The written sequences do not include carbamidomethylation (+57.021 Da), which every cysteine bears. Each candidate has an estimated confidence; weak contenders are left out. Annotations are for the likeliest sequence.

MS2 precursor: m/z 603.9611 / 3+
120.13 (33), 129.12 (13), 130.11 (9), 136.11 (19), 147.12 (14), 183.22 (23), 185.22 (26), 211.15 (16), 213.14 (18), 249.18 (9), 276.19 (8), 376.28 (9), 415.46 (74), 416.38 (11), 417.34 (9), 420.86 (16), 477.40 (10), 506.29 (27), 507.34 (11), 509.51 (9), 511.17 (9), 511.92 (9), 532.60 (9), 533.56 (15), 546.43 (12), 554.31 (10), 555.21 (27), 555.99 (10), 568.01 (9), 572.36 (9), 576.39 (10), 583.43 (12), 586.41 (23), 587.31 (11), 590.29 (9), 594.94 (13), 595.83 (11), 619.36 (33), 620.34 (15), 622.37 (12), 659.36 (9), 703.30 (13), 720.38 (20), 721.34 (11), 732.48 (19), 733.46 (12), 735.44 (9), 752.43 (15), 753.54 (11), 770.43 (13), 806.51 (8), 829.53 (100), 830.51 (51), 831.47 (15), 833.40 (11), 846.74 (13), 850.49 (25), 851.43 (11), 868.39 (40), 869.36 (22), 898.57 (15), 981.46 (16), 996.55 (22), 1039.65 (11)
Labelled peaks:
| m/z | ion |
|---|---|
| 120.13 | imm(F) |
| 129.12 | y1-H2O |
| 147.12 | y1 |
| 183.22 | b2-H3PO4 |
| 276.19 | y2 |
| 415.46 | y7^2 |
| 506.29 | y4 |
| 507.34 | y4 M+1 |
| 619.36 | y5 |
| 703.30 | b6-H2O or b12^2 |
| 732.48 | y6 |
| 733.46 | y6 M+1 |
| 770.43 | b7-H3PO4 |
| 829.53 | y7 |
| 830.51 | y7 M+1 |
| 868.39 | b7 |
| 869.36 | b7 M+1 |
| 981.46 | b8 |
Sequence: LS[Phospho]HSDTFIPLLTEEK
ID confidence: 0.70
Other possibilities: LSHS[Phospho]DTFIPLLTEEK [0.25]
The site of the modification is ambiguous.
Species: Homo sapiens

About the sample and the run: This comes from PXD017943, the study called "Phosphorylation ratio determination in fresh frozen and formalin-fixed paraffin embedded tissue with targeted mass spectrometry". The biological material was derived from Homo sapiens. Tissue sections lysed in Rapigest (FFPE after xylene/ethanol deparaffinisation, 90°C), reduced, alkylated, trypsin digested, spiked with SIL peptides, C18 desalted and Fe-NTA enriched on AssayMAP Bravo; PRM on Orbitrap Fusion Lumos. The sample: material: fresh frozen brain tissue; clinical group: normal brain. Analysis was carried out on Orbitrap Fusion Lumos. Fragment tolerance: 0.5 m/z.